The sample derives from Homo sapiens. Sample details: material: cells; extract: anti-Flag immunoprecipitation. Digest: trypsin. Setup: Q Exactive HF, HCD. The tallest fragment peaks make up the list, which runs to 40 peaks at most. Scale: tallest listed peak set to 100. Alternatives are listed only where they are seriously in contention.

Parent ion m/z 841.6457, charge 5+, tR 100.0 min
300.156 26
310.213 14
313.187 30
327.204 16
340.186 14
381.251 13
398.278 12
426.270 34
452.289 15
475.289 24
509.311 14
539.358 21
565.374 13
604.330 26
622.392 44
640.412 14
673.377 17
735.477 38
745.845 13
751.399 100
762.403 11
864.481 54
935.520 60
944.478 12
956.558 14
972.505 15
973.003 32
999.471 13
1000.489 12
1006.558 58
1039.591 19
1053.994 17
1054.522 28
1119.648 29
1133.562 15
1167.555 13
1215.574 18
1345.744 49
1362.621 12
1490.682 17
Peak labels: 475.289 -> y4; 604.330 -> y5; 751.399 -> y6; 864.481 -> y7; 935.520 -> y8; 1006.558 -> y9; 1119.648 -> y10; 1345.744 -> y12; 673.377 -> y12²⁺; 313.187 -> b4; 426.270 -> b5; 539.358 -> b6; 640.412 -> b7; 972.505 -> y18-H2O²⁺; 973.003 -> y18-NH3²⁺; 622.392 -> b7-H2O; 735.477 -> b8-H2O; 398.278 -> a5; 340.186 -> int IPE
Candidate peptides: {"AVAALLTIPEAEKSPLM[Oxidation]SEFQSQISSNPELAAIFESIQK": 0.90}
PTMs: oxidation on M17 | Molecular formula: C187H303N45O62S | Monoisotopic mass: 4203.1661 Da | Precursor error: +6.2 ppm | Intensity explained: 67% | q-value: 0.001 | From protein: Cullin-associated NEDD8-dissociated protein 1 (CAND1, Q86VP6) | Location: 1179-1217 | Species: Homo sapiens | Order not fixed by the main ion series: A1-A4, I8-N27, P28-E29, S36-K39